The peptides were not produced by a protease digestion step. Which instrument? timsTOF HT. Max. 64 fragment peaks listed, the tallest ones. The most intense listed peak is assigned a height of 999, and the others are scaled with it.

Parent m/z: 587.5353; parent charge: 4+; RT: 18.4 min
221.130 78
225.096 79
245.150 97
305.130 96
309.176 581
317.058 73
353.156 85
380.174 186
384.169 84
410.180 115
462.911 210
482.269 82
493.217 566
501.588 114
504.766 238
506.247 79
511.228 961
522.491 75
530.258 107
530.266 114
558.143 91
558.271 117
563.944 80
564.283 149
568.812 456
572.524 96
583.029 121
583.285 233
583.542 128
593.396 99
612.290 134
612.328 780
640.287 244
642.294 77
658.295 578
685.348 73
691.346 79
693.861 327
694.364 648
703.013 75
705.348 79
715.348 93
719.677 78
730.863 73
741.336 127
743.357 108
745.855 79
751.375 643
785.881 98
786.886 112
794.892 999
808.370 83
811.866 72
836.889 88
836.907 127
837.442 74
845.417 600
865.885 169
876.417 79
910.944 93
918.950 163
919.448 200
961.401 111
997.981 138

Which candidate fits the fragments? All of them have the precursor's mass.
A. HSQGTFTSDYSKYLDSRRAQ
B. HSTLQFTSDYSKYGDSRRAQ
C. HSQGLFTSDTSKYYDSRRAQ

A (HSQGTFTSDYSKYLDSRRAQ).

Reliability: 99%
Peaks accounted for:
225.096,b2
309.176,y5++
353.156,b3
380.174,b7++
410.180,b4
462.911,y11+++
493.217,b5-H2O
504.766,y8++
511.228,b5
530.266,y13+++
563.944,y14+++
564.283,y14+++ 13C
568.812,y9++
583.029,precursor-H2O++++
583.285,precursor-NH3++++
612.328,y10++
640.287,b6-H2O
658.295,b6
685.348,y11-NH3++
693.861,y11++
715.348,y6-NH3
741.336,b7-H2O
751.375,y12++
785.881,y13-H2O++
794.892,y13++
808.370,b14++
836.907,y14-NH3++
845.417,y14++
865.885,b15++
918.950,y15++
919.448,y15++ 13C
961.401,b9
997.981,y17++